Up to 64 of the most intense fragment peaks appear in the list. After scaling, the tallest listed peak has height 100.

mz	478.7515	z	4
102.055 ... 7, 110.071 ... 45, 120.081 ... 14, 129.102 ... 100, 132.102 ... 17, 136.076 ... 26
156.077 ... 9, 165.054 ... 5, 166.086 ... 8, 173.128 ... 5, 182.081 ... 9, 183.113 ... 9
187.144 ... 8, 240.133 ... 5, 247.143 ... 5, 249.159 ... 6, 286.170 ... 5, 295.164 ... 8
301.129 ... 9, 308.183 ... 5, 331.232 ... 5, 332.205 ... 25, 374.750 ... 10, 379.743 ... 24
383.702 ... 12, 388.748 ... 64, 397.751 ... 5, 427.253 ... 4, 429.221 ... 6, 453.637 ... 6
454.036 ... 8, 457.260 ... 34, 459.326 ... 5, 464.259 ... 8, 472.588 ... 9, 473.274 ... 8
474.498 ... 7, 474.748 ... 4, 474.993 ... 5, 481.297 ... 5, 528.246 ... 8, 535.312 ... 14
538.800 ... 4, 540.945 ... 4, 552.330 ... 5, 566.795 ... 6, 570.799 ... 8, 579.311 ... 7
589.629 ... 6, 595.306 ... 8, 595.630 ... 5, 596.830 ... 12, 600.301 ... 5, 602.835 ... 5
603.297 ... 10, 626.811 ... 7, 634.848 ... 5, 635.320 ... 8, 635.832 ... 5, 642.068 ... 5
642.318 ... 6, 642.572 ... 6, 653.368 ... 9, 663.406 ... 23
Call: KYHTINGHNC[Carbamidomethyl]EVKKAL
Estimated confidence: highly likely
Next best: none
Chemical formula: C83H134N26O24S | Matched intensity: 20% | Bonds covered: 7 of 15 | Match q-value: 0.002 | Species: Homo sapiens | Termini: one end was not made by the enzyme
Explained peaks: imm E (102.06) | imm H (110.07) | y1 (132.10) | imm Y (136.08) | y3 (331.23) | b3 (429.22) | y4 (459.33) | precursor-NH3 4+ (474.50) | precursor-NH3 4+ isotope (474.75) | y14 3+ (540.95) | y15 3+ (595.31) | y11-NH3 2+ (626.81) | y11 2+ (635.32)

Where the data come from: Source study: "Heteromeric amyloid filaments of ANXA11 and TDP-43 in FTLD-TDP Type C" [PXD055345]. Taxon: Homo sapiens. Sample conditions: material: prefrontal cortex, sarkosyl-insoluble filament extract; clinical group: FTLD-TDP type C; extract: sarkosyl-insoluble, chymotrypsin digest; fraction: 4. Proteins were digested with chymotrypsin. Acquired on Q Exactive Plus with HCD.